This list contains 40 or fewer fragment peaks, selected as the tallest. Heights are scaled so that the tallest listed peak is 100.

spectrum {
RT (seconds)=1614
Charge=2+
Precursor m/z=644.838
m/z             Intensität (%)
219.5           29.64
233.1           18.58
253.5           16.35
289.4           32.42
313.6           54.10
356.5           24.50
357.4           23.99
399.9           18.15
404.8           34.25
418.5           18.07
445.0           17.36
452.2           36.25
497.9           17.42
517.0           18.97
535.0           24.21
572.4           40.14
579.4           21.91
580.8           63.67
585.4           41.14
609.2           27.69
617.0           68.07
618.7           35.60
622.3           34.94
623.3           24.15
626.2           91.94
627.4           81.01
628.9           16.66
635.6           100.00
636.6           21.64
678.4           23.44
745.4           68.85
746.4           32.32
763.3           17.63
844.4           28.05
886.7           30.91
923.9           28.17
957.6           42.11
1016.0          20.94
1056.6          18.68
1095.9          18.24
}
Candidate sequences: {"MTVIVNGDGLGGR": "99%"}
Modifications: none
Chemical formula: C53H93N17O18S
Backbone bonds with an ion: 6 of 12
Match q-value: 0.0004
Protein match: 33 kDa chaperonin (hslO, A0A2T5IPB4)
Species: Trichococcus patagoniensis
Residues the ladder does not order: N6-L10, G11-R13
Peak identities:
mz,ion
289.4,y3 +GGR
745.4,y8
844.4,y9 +V
957.6,y10 +I
1056.6,y11 +V
579.4,y12++ +T
233.1,b2 +MT
635.6,precursor-H2O++
746.4,y8 iso1

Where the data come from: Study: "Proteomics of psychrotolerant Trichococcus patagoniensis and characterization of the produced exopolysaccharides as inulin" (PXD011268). This sample is of Trichococcus patagoniensis origin. Digestion protease: trypsin. Instrument: LTQ Orbitrap, CID. MS2 resolution: low (0.5 m/z tolerance).